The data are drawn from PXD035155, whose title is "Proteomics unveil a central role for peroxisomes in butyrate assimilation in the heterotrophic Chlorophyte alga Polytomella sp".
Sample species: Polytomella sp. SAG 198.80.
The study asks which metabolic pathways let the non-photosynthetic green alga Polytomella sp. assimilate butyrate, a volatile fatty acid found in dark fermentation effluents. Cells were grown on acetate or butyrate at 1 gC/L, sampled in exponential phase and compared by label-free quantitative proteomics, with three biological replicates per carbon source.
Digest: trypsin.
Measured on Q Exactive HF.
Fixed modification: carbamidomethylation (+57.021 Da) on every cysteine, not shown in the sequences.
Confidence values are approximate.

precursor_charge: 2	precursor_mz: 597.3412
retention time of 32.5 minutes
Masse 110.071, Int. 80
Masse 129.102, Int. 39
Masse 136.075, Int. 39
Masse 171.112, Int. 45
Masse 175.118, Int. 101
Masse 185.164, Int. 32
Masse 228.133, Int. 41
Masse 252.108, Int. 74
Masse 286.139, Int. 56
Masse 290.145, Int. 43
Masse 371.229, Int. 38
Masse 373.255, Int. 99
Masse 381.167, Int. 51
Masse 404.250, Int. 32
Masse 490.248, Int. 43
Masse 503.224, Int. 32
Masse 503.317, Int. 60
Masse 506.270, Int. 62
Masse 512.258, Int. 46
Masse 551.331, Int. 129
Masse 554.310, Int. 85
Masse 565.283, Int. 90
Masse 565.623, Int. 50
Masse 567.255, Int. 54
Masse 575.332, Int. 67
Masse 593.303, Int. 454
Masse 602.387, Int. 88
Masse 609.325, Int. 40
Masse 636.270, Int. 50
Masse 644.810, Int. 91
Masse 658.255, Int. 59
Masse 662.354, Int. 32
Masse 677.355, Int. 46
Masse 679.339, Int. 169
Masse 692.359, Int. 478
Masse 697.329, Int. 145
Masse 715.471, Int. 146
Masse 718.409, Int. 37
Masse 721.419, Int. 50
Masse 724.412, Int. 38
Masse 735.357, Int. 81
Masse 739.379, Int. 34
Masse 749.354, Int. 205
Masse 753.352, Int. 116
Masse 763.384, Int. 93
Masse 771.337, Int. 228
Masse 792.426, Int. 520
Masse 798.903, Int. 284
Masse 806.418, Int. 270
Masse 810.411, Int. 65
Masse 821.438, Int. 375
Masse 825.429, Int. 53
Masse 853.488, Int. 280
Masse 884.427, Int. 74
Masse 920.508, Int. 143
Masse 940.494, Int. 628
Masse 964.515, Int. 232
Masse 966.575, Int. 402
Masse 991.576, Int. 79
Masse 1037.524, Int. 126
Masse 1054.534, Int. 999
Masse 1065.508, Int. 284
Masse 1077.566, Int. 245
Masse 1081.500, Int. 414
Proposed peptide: TETFLVVGTVK (90%)
Modifications: none
Elemental formula: C55H92N12O17
Precursor mass error: -2.1 ppm
Bonds covered: 4 of 10
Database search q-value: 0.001
Protein match: RSE1/DDB1/CPSF1 C-terminal domain-containing protein (PPAR00522_LOCUS7820, A0A7S0UTG2)
Position in protein: 409-419
Order not shown by the fragments: T1-F4, G8-K11
What each peak is:
- 129.102: y1-18
- 404.250: y4
- 503.317: y5
- 602.387: y6
- 715.471: y7